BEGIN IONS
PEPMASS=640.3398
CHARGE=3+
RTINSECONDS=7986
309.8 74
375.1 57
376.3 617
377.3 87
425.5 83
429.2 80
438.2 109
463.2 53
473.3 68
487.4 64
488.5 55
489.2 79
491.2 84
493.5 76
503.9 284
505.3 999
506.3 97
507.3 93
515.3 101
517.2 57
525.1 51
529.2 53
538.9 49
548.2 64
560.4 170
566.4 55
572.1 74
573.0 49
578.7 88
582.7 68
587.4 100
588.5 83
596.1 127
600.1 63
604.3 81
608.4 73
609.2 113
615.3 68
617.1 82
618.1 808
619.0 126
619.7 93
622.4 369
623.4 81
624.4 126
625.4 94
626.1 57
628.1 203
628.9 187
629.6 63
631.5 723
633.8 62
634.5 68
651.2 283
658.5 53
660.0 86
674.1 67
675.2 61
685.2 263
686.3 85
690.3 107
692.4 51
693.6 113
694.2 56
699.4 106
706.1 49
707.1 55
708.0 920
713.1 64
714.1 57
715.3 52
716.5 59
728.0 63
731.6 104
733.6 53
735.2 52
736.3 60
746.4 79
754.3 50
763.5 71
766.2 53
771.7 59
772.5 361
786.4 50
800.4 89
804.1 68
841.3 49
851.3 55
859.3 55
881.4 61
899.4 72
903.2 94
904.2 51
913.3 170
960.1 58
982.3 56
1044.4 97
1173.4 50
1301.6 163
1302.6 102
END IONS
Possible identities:
1) LTNENLDLMEQLEK(+229.16) - firm
Mods: a TMT 6/10/11-plex tag on K14
Elemental formula: C79[13C]4H140N19[15N]O29S
Share of listed intensity explained: 48%
Bond coverage: 10 of 13
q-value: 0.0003
Protein: Unconventional myosin-Va (MYO5A, Q9Y4I1)
Taxon: Homo sapiens
Precursor neutral mass: 1917.998 Da
Residues the ladder does not order: L1-E4
Fragment assignments: [(376.3, "y1"), (505.3, "y2"), (746.4, "y4"), (438.2, "y5++"), (503.9, "y6++"), (560.4, "y7++"), (731.6, "y10++"), (572.1, "b5"), (685.2, "b6"), (800.4, "b7"), (913.3, "b8"), (1044.4, "b9"), (1173.4, "b10"), (587.4, "b10++"), (1301.6, "b11"), (651.2, "b11++"), (708.0, "b12++"), (772.5, "b13++"), (618.1, "y8++ or y3"), (377.3, "y1 13C"), (506.3, "y2 13C"), (686.3, "b6 13C"), (1302.6, "b11 13C")]

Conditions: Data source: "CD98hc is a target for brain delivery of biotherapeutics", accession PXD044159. The sample was obtained from Homo sapiens. Digestion of the proteins employed trypsin. Acquired on Orbitrap Fusion with CID. Low-resolution MS/MS; allow 0.5 m/z on fragment masses.